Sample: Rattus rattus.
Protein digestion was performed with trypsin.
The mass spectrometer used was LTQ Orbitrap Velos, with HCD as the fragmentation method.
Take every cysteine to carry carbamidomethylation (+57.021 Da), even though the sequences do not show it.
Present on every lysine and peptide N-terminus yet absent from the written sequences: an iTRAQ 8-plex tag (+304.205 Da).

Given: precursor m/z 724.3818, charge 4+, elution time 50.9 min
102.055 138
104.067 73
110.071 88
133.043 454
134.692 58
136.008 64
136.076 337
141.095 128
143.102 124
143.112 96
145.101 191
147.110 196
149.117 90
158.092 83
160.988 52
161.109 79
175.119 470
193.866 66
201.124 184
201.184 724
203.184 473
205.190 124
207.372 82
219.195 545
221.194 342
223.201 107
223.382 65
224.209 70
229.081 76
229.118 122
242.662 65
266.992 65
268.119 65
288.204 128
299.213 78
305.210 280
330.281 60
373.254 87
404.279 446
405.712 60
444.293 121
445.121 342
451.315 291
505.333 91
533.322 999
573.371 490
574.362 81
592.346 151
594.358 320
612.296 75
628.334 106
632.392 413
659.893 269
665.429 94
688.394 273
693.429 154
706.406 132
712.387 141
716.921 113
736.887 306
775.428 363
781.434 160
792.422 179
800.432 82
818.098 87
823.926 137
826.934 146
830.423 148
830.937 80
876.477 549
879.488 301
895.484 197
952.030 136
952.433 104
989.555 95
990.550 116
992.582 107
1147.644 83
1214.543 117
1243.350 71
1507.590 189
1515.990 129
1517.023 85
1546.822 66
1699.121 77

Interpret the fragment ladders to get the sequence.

In neutral form, the 4+ precursor at m/z 724.3818 has a mass of 2893.498 Da.

We read the y series from the C-terminus, starting from water plus a proton (19.018):
y1 175.119: +156.101 = R
y3 373.254: +198.135 = maybe V + V
y5 573.371: +200.117 = a gap (could be L/I + S, or T + V, in either order)
y6 688.394: +115.023 = D
y7 775.428: +87.034 = S
y8 876.477: +101.049 = T
y9 989.555: +113.078 = L/I
What remains between the final y ion and the whole peptide (MH+)? 1904.95 = a gap of unknown composition

b fragments, read from the N-terminus, starting with one proton (1.007):
b1 404.279: +403.272 = V with the terminal +304.21
b2 533.322: +129.043 = E
b3 632.392: +99.070 = V
b4 792.422: +160.030 = C(+57.02)
b5 952.433: +160.011 = C(+57.02)
b7 1214.543: +262.110 = a gap (could be D + F, in either order)

Across the two ladders, b 1214.543 to the complement of y 989.555: 691.41 = a gap of unknown composition

Together the steps give VEVCC(262.110 Da)(691.41 Da)LTSD(200.117 Da)(198.135 Da)R, with each open stretch written as its mass. Leu and Ile weigh the same, so both are written L.

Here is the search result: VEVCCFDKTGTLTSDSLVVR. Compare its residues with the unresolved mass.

FD weighs 262.095, for the gap of 262.110.
K(+304.21)TGT weighs 691.417, for the gap of 691.41.
SL weighs 200.116, for the gap of 200.117.
VV weighs 198.137, for the gap of 198.135.
Total: 2893.514 Da calculated, 2893.498 Da from the precursor.

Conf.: 99%
Labelled peaks: Imm-E at 102.06, Imm-C(cam) at 133.04, y1-NH3+ at 158.09, y1+ at 175.12, whole tag at 305.21, y3+ at 373.25, b1+ at 404.28, a2+ at 505.33, b2+ at 533.32, y5+ at 573.37, b3+ at 632.39, y6+ at 688.39, internal DKTG at 706.41, y7+ at 775.43, b4+ at 792.42, b8++ at 823.93, y8+ at 876.48, b5+ at 952.43, y9+ at 989.56, y9+ 13C at 990.55, y11+ at 1147.64, b7+ at 1214.54